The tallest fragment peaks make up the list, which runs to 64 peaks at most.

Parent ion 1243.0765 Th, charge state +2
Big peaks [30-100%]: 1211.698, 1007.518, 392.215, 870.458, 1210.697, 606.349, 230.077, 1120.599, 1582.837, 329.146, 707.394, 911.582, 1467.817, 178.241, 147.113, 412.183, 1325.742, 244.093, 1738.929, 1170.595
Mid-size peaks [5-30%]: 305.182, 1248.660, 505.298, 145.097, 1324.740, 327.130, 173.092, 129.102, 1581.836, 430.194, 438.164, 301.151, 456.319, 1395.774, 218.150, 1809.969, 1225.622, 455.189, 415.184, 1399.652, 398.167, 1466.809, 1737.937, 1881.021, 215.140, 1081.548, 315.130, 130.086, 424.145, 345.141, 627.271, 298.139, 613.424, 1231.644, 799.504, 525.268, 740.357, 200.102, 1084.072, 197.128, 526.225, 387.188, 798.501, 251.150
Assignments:
1007.518 y9
392.215 y4
870.458 y8
606.349 y6
230.077 b2
1120.599 y10
329.146 b3
707.394 y7
147.113 y1
412.183 b4-H2O
305.182 y3
1248.660 y11
505.298 y5
129.102 y1-H2O
430.194 b4
301.151 a3
218.150 y2
415.184 int(LGDE)
1399.652 y12
215.140 int(TL)
130.086 y1-NH3
525.268 b5-H2O
197.128 int(TL-H2O)
387.188 int(TLGD)
251.150 int(IH)
Interpretation: NDVTLGDEIEC[+47.9847]QIHYTTISSAK
Probability correct: 90%
Modified residues: trioxidation on C11
Precursor mass error: +2.3 ppm
Cleavages seen: 15 of 21

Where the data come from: The sample was prepared from Prevotella intermedia ATCC 25611 = DSM 20706. Sample details: strain: ATCC 25611; medium: brain-heart infusion and tryptic soy broth with hemin, vitamin K and cysteine; time: 24 h growth. Digestion of the proteins employed trypsin. Instrument for these spectra: Orbitrap Fusion Lumos.